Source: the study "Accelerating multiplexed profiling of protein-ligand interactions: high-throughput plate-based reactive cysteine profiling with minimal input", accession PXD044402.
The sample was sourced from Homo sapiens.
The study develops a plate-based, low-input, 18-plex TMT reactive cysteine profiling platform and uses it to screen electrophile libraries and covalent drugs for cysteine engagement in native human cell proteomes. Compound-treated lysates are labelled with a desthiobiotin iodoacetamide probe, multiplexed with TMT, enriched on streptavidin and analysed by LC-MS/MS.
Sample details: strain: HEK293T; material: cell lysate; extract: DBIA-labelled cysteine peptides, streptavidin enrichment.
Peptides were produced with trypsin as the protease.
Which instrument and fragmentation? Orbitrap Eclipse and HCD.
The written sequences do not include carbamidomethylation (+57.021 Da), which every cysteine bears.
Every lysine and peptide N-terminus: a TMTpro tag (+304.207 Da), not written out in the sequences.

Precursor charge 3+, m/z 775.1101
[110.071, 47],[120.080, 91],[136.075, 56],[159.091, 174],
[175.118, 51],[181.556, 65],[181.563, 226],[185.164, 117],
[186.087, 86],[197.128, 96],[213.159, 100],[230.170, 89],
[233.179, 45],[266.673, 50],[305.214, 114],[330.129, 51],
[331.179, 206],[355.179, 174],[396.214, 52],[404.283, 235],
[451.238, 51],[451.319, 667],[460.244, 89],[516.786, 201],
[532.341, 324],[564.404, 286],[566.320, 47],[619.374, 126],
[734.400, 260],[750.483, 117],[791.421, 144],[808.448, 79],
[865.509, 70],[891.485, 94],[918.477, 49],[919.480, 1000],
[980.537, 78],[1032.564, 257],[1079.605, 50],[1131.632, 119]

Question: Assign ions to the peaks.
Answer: 919.480 b6, 451.319 y1, 532.341 b2, 564.404 y2, 734.400 b4, 1032.564 b7, 404.283 b1, 159.091 imm. W, 791.421 b5, 619.374 b3, 1131.632 b8, 185.164 internal IV-28, 750.483 y3, 305.214 whole tag, 213.159 internal IV, 891.485 a6, 186.087 internal GQ, 980.537 y5, 865.509 y4, 330.129 internal VDD, 1079.605 y6

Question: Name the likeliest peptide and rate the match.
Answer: VQSDGQIVLVDDWIK
Estimated confidence: 99%

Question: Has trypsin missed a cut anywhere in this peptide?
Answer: Missed sites: 0.